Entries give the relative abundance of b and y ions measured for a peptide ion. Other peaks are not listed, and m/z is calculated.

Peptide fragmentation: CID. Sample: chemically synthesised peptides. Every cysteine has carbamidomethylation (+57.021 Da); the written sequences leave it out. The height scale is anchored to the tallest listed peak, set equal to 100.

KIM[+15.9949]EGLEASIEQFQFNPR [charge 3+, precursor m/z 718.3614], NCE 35
272.17 22 y2
386.21 22 y3
404.71 2 y6^2
468.74 3 y7^2
488.24 2 b9^2
533.28 25 y4
544.79 3 b10^2
589.80 2 y9^2
609.31 9 b11^2
633.32 1 y10^2
661.34 15 y5
668.84 2 y11^2
673.34 13 b12^2
688.37 4 b6
733.36 2 y12^2
746.87 17 b13^2
808.41 13 y6
810.90 37 b14^2
817.41 3 b7
818.41 2 y14^2
884.43 53 b15^2
888.45 4 b8
936.47 8 y7
941.46 100 b16^2
956.45 3 y16^2
975.48 4 b9
989.98 4 b17^2
1012.99 1 y17^2
1065.51 8 y8
1088.57 5 b10
1217.61 3 b11
1345.67 2 b12
1492.74 1 b13

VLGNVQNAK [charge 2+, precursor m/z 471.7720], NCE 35
147.11 3 y1
213.16 27 b2
218.15 2 y2
270.18 4 b3
332.19 7 y3
365.70 3 y7^2
384.22 9 b4
422.24 22 y8^2
460.25 24 y4
483.29 4 b5
559.32 11 y5
611.35 4 b6
673.36 5 y6
725.39 1 b7
730.38 100 y7
796.43 3 b8
843.47 4 y8

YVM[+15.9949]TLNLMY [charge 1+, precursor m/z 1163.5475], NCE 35
410.17 3 b3
511.22 2 b4
540.25 1 y4
624.31 10 b5
653.33 1 y5
738.35 12 b6
754.38 3 y6
851.43 74 b7
901.42 12 y7
982.47 100 b8
1000.48 2 y8

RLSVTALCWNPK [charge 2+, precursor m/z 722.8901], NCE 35
244.17 19 y2
357.22 1 b3
358.21 6 y3
371.23 2 b7^2
451.25 2 b8^2
456.29 3 b4
544.29 8 y4
557.34 5 b5
601.31 3 b10^2
628.38 10 b6
644.84 2 y11^2
649.84 7 b11^2
704.32 36 y5
741.46 24 b7
817.40 4 y6
888.44 4 y7
901.49 26 b8
989.49 5 y8
1087.57 27 b9
1088.56 14 y9
1175.59 3 y10
1201.61 100 b10
1288.67 4 y11
1298.67 3 b11

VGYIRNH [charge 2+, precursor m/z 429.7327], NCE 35
156.08 26 y1
157.10 7 b2
270.12 5 y2
320.16 15 b3
352.20 100 b6^2
380.20 91 y6^2
426.22 2 y3
539.30 31 y4
589.35 5 b5
702.37 20 y5
703.39 36 b6
759.39 17 y6

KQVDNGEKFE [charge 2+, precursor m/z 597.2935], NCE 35
257.16 3 b2
295.13 30 y2
356.23 6 b3
423.22 10 y3
450.23 4 b8^2
471.26 29 b4
523.77 65 b9^2
533.25 9 y9^2
552.27 6 y4
585.30 4 b5
609.29 3 y5
642.32 1 b6
723.33 31 y6
771.36 21 b7
838.36 10 y7
899.46 100 b8
937.43 15 y8
1065.48 15 y9

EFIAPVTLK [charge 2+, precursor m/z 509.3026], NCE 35
277.12 3 b2
361.24 3 y3
371.25 5 y7^2
390.20 2 b3
461.24 1 b4
557.37 100 y5
558.29 20 b5
628.40 23 y6
741.49 8 y7

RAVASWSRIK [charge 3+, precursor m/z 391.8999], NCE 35
147.11 8 y1
199.63 19 b4^2
228.15 5 b2
243.15 5 b5^2
252.17 8 y4^2
260.20 12 y2
327.21 34 b3
336.18 8 b6^2
345.21 20 y5^2
379.70 29 b7^2
398.25 34 b4
416.30 14 y3
424.24 7 y7^2
457.75 49 b8^2
473.78 19 y8^2
485.28 80 b5
503.33 100 y4
509.30 12 y9^2
514.29 63 b9^2
671.36 7 b6
689.41 19 y5
758.39 3 b7
776.44 5 y6

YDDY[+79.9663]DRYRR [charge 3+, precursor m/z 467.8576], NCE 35
175.12 3 y1
247.65 1 y3^2
279.10 13 b2
325.70 28 y4^2
383.21 3 y5^2
394.12 4 b3
504.72 33 y6^2
562.24 100 y7^2
614.23 7 b8^2
619.75 89 y8^2
752.18 3 b5